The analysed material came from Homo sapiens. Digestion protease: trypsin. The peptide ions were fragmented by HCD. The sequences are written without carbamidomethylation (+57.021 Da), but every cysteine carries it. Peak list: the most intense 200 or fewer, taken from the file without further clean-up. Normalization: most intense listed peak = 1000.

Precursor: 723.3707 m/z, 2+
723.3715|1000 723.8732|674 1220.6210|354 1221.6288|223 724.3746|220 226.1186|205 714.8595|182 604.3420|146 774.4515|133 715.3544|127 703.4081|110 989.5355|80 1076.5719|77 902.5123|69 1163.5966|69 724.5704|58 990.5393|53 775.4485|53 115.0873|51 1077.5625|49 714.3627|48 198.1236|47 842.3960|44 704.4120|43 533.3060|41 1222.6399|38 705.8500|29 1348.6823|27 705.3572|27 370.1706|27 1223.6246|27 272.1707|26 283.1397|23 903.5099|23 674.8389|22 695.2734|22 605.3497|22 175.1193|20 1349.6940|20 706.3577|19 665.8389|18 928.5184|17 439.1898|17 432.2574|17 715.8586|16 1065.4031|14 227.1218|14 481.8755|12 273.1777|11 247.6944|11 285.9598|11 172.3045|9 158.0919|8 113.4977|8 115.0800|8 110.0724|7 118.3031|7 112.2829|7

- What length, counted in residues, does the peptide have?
  15 amino acid residues.

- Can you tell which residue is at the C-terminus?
  That is arginine (R).

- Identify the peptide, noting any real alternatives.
  PQGSSSQAVATVASR, confident

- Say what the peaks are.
  - precursor²⁺, 723.3715
- precursor²⁺ iso1, 723.8732
- y13, 1220.6210
- y13 iso1, 1221.6288
- precursor²⁺ iso2, 724.3746
- b2, 226.1186
- precursor-NH3²⁺, 714.8595
- y6, 604.3420
- y8, 774.4515
- y7, 703.4081
- y10, 989.5355
- y11, 1076.5719
- y9, 902.5123
- y12, 1163.5966
- y10 iso1, 990.5393
- y8 iso1, 775.4485
- precursor-H2O²⁺, 714.3627
- a2, 198.1236
- b9, 842.3960
- y7 iso1, 704.4120
- y5, 533.3060
- y13 iso2, 1222.6399
- y14, 1348.6823
- b4, 370.1706
- b3, 283.1397
- y9 iso1, 903.5099
- y14²⁺, 674.8389
- y6 iso1, 605.3497
- y1, 175.1193
- y14 iso1, 1349.6940
- y14-H2O²⁺, 665.8389
- b5-H2O, 439.1898
- y4, 432.2574
- b2 iso1, 227.1218
- y1-NH3, 158.0919

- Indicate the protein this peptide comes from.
  Tetratricopeptide repeat protein 5 (TTC5, Q8N0Z6), residues 422 to 436.

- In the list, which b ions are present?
  b2, b3, b4 and b9.